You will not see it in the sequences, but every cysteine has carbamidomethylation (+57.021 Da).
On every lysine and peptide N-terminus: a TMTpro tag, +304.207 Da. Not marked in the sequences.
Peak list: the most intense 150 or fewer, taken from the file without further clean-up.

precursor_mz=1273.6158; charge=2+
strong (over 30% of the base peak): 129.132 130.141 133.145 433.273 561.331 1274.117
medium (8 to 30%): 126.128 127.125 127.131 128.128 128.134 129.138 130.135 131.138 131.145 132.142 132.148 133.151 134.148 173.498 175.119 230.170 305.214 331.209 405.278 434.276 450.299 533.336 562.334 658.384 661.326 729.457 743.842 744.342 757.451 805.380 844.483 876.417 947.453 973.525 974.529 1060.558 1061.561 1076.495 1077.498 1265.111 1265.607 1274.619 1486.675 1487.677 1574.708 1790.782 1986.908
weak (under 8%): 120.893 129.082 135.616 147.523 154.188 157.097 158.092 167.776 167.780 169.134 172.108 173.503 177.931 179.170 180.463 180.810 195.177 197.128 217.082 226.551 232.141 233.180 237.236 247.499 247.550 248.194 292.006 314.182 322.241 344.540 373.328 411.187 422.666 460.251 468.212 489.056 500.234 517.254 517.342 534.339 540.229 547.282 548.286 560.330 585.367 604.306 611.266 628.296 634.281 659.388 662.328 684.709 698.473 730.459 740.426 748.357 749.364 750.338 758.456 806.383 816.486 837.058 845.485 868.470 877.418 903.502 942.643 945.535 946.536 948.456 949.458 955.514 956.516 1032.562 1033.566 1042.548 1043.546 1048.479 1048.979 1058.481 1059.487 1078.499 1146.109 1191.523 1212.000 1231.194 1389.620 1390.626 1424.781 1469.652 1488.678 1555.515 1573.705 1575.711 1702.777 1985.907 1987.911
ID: QQPVSESPPTDEAAGSGGSEVGR (99%)
Elemental formula: C98[13C]7H169N29[15N]2O42 | Theoretical neutral mass: 2545.2217 Da | Backbone bonds with an ion: 21 of 22 | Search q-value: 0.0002 | Protein: Eukaryotic translation initiation factor 3 subunit B (Eif3b, Q4G061) | Location: 22-44 | Species: Rattus norvegicus
Peak labels:
m/z 126.128: reporter ion
m/z 127.125: reporter ion
m/z 127.131: reporter ion
m/z 128.128: reporter ion
m/z 128.134: reporter ion
m/z 129.132: reporter ion
m/z 129.138: reporter ion
m/z 130.135: reporter ion
m/z 130.141: reporter ion
m/z 131.138: reporter ion
m/z 131.145: reporter ion
m/z 132.142: reporter ion
m/z 132.148: reporter ion
m/z 133.145: reporter ion
m/z 133.151: reporter ion
m/z 134.148: reporter ion
m/z 157.097: internal VG
m/z 158.092: y1-NH3+
m/z 169.134: internal PV-CO
m/z 175.119: y1+
m/z 197.128: internal PV
m/z 217.082: internal SE
m/z 232.141: y2+
m/z 305.214: cleaved tag
m/z 314.182: y3-NH3+
m/z 331.209: y3+
m/z 405.278: a1+
m/z 411.187: internal ESPP
m/z 433.273: b1+
m/z 434.276: b1+ isotope
m/z 460.251: y4+
m/z 500.234: internal PVSES
m/z 533.336: a2+
m/z 534.339: a2+ isotope
m/z 540.229: internal PPTDE
m/z 547.282: y5+
m/z 548.286: y5+ isotope
m/z 561.331: b2+
m/z 562.334: b2+ isotope
m/z 604.306: y6+
m/z 611.266: internal PPTDEA
m/z 658.384: b3+
m/z 659.388: b3+ isotope
m/z 661.326: y7+
m/z 662.328: y7+ isotope
m/z 729.457: a4+
m/z 730.459: a4+ isotope
m/z 740.426: b4-NH3+
m/z 743.842: y16++
m/z 744.342: y16++ isotope
m/z 748.357: y8+
m/z 749.364: y8+ isotope
m/z 757.451: b4+
m/z 758.456: b4+ isotope
m/z 805.380: y9+
m/z 806.383: y9+ isotope
m/z 816.486: a5+
m/z 844.483: b5+
m/z 845.485: b5+ isotope
m/z 876.417: y10+
m/z 877.418: y10+ isotope
m/z 945.535: a6+
m/z 946.536: a6+ isotope
m/z 947.453: y11+
m/z 948.456: y11+ isotope
m/z 949.458: y11+ 2nd isotope
m/z 955.514: b6-H2O+
m/z 956.516: b6-H2O+ isotope
m/z 973.525: b6+
m/z 974.529: b6+ isotope
m/z 1032.562: a7+
m/z 1033.566: a7+ isotope
m/z 1042.548: b7-H2O+
m/z 1043.546: b7-H2O+ isotope
m/z 1048.479: y22-H2O++
m/z 1048.979: y22-NH3++
m/z 1058.481: y12-H2O+
m/z 1059.487: y12-H2O+ isotope
m/z 1060.558: b7+
m/z 1061.561: b7+ isotope
m/z 1076.495: y12+
m/z 1077.498: y12+ isotope
m/z 1078.499: y12+ 2nd isotope
m/z 1191.523: y13+
m/z 1265.111: p-NH3++
m/z 1265.607: p-NH3++ isotope
m/z 1389.620: y15+
m/z 1390.626: y15+ isotope
m/z 1469.652: y16-NH3+
m/z 1486.675: y16+
m/z 1487.677: y16+ isotope
m/z 1488.678: y16+ 2nd isotope
m/z 1573.705: y17+
m/z 1985.907: y21+

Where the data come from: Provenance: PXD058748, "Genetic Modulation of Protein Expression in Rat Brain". Sample from Rattus norvegicus. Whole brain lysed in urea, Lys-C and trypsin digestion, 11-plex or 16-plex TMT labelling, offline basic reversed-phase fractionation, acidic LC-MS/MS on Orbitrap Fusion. Sample conditions: material: whole brain. Proteins were cut into peptides with trypsin. Instrument used: Orbitrap Fusion. Fragmentation used: HCD.